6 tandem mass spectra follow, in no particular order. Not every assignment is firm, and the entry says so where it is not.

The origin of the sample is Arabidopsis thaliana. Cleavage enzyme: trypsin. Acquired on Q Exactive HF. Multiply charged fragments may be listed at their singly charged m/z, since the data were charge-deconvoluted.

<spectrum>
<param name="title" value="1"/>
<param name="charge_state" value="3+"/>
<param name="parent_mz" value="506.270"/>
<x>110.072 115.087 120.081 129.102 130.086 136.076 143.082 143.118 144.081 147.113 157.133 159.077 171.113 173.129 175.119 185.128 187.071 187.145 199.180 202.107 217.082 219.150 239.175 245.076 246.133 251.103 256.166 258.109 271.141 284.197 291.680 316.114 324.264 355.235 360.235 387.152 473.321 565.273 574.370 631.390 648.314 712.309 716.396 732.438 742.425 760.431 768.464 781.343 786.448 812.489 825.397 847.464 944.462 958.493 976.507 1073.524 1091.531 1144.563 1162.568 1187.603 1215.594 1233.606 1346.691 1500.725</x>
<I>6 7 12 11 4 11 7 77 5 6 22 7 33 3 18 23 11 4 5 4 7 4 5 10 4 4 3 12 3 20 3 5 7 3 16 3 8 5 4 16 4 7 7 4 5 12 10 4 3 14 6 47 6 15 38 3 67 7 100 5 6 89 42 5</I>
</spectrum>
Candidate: GILAADEST[Formyl]GTIGKR
Assignment confidence: tentative
Could also be: GILAADES[Formyl]TGTIGKR (doubtful)
Measured neutral mass: 1515.788 Da
Interpreted peaks for the first candidate:
int(AA-CO): 115.087
int(AA): 143.082
a2: 143.118
int(LA-CO): 157.133
int(GT): 159.077
b2: 171.113
y1: 175.119
int(LA): 185.128
int(AD): 187.071
int(ES): 217.082
int(DE): 245.076
int(LAA): 256.166
int(AAD): 258.109
b3: 284.197
int(ADE): 316.114
b4: 355.235
y3: 360.235
int(AADE): 387.152
y4: 473.321
y5: 574.370
y6: 631.390
y7-H2O: 742.425
y7: 760.431
y8: 847.464
y9-H2O: 958.493
y9: 976.507
y10-H2O: 1073.524
y10: 1091.531
y11-H2O: 1144.563
y11: 1162.568
y12-H2O: 1215.594
y12: 1233.606
y13: 1346.691

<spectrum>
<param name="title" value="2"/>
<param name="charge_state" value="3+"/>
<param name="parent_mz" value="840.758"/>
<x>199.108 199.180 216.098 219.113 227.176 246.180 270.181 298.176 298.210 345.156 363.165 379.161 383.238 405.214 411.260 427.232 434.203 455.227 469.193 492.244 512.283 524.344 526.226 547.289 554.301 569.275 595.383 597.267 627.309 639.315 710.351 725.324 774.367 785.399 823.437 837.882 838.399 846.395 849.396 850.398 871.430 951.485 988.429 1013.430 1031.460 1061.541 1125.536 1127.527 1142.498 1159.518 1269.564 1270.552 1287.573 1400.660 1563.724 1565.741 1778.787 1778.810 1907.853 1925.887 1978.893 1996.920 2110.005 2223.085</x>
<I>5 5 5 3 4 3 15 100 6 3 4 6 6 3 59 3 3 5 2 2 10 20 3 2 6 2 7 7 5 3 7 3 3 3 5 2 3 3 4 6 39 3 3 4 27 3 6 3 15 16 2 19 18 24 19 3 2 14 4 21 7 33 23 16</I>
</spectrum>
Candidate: [Formyl]-GLVLIAFSQYLQQC[Carbamidomethyl]PFDEHVK
Assignment confidence: fairly confident
Theoretical neutral mass: 2519.2519 Da
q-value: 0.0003
Protein match: Albumin (ALB, P02769)
Measured neutral mass: 2519.252 Da
Residues the ladder does not order: G1-L2, P15-F16, V20-K21
Interpreted peaks:
b2: 199.108
int(LI-CO): 199.180
int(SQ): 216.098
int(AF): 219.113
int(LI): 227.176
y2: 246.180
a3: 270.181
b3: 298.176
int(LIA): 298.210
int(FSQ-H2O): 345.156
int(FSQ): 363.165
int(SQY): 379.161
y3: 383.238
int(QYL): 405.214
b4: 411.260
int(AFSQ): 434.203
int(SQYL): 492.244
y4: 512.283
b5: 524.344
int(FSQY): 526.226
b6: 595.383
y5: 627.309
int(PFDEHV): 725.324
y13-NH3 2+: 837.882
y13 2+: 846.395
y7: 871.430
y8: 1031.460
y9-NH3: 1142.498
y9: 1159.518
y10-H2O: 1269.564
y10-NH3: 1270.552
y10: 1287.573
y11: 1400.660
y12: 1563.724
y14: 1778.810
y15: 1925.887
y16-H2O: 1978.893
y16: 1996.920
y17: 2110.005
y18: 2223.085

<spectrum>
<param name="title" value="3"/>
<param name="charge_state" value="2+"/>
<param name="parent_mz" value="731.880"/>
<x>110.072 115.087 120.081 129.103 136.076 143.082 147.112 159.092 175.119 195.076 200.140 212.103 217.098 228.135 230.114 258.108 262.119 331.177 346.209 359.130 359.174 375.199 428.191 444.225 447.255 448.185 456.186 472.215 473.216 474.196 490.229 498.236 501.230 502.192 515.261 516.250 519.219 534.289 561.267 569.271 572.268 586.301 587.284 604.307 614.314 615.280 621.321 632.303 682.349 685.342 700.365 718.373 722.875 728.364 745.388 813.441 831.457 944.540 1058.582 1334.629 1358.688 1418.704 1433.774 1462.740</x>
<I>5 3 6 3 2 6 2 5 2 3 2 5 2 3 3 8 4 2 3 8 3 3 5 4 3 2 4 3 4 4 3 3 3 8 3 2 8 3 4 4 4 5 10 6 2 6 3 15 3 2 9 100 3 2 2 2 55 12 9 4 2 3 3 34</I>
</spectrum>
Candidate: AAS[Formyl]FNIIPSSTGAAK
Assignment confidence: tentative
Measured neutral mass: 1461.745 Da
Interpreted peaks:
a2: 115.087
imm(F): 120.081
y1-H2O: 129.103
b2: 143.082
y1: 147.112
y2-H2O: 200.140
int(NI): 228.135
a3: 230.114
b3: 258.108
int(FN): 262.119
y4: 346.209
y5: 447.255
int(AS[Formyl]FN): 448.185
int(S[Formyl]FNI): 490.229
int(PSSTGA): 501.230
b5-NH3: 502.192
b5: 519.219
y6: 534.289
a6: 604.307
b6-NH3: 615.280
y7: 621.321
b6: 632.303
y8-H2O: 700.365
y8: 718.373
p-H2O 2+: 722.875
b7-NH3: 728.364
b7: 745.388
y9-H2O: 813.441
y9: 831.457
y10: 944.540
y11: 1058.582

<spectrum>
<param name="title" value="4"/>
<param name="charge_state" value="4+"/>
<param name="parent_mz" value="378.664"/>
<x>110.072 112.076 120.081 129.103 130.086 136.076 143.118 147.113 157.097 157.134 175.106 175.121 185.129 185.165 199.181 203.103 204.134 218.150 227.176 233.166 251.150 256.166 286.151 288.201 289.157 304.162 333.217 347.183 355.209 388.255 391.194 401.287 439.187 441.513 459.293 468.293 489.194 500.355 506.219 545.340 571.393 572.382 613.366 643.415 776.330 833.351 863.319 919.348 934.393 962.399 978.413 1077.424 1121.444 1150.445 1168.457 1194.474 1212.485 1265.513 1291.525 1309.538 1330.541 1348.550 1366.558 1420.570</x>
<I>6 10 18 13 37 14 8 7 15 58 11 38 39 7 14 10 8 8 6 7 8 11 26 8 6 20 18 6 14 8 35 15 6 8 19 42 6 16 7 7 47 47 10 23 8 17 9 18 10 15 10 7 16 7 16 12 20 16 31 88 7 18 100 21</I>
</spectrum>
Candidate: TTPSYVAFTDSER + a calcium ion in place of two protons (+37.947 Da) (site open)
Assignment confidence: fairly confident
Measured neutral mass: 1510.627 Da
Interpreted peaks:
imm(F): 120.081
imm(Y): 136.076
a2: 175.106
y1: 175.121
b2: 203.103
y2-H2O: 286.151
y2: 304.162
y3: 391.194
y7: 863.319
b10: 1121.444
y10-H2O: 1194.474
y10: 1212.485
y11-H2O: 1291.525
y11: 1309.538

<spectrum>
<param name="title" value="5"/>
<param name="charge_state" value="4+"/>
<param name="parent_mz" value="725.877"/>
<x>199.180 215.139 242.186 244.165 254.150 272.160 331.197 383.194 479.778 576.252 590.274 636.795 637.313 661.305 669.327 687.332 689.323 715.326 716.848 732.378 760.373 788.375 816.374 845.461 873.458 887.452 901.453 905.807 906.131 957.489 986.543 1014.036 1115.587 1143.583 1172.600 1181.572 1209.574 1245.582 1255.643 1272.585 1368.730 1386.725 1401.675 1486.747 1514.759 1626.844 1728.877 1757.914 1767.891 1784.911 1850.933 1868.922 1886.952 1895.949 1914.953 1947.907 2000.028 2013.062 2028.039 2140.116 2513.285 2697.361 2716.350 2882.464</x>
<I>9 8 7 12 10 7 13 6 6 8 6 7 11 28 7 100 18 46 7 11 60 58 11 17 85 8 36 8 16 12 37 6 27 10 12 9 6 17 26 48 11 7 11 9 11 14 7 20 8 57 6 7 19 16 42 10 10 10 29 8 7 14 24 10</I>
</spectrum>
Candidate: unknown
Measured neutral mass: 2899.479 Da

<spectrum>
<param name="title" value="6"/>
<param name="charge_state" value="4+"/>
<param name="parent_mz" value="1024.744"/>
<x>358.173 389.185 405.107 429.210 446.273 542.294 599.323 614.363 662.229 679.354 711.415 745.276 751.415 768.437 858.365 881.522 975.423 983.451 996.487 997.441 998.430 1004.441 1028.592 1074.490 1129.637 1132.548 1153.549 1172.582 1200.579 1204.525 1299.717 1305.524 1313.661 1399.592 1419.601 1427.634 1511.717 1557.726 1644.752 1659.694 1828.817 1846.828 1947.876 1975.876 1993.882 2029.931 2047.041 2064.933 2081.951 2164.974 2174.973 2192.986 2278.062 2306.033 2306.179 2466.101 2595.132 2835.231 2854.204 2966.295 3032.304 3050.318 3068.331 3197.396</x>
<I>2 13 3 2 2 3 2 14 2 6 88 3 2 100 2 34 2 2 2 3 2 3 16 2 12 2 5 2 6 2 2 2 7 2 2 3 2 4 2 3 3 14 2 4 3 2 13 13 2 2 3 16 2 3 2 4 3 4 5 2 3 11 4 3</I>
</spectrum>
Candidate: TGAQAIHPGYGFLS[Formyl]ESSDFAQLC[Carbamidomethyl]EDSGLTFIGPPASAIR
Assignment confidence: leaning
Could also be: TGAQAIHPGYGFLSES[Formyl]SDFAQLC[Carbamidomethyl]EDSGLTFIGPPASAIR (doubtful)
Measured neutral mass: 4094.947 Da
Interpreted peaks for the first candidate:
b4: 358.173
int(C[Carbamidomethyl]ED): 405.107
b5: 429.210
y4: 446.273
b6: 542.294
y6: 614.363
b7: 679.354
y7: 711.415
y15 2+: 751.415
y8: 768.437
y9: 881.522
b10: 996.487
b19 2+: 997.441
y10: 1028.592
y11: 1129.637
b22 2+: 1153.549
a12: 1172.582
b12: 1200.579
b13: 1313.661
b27 2+: 1427.634
b15: 1557.726
b16: 1644.752
b18-H2O: 1828.817
b18: 1846.828
b19-H2O: 1975.876
b19: 1993.882
b20: 2064.933
b21-H2O: 2174.973
b21: 2192.986
b23: 2466.101
b24: 2595.132
b27: 2854.204
b29-H2O: 3050.318
b29: 3068.331
b30-H2O: 3197.396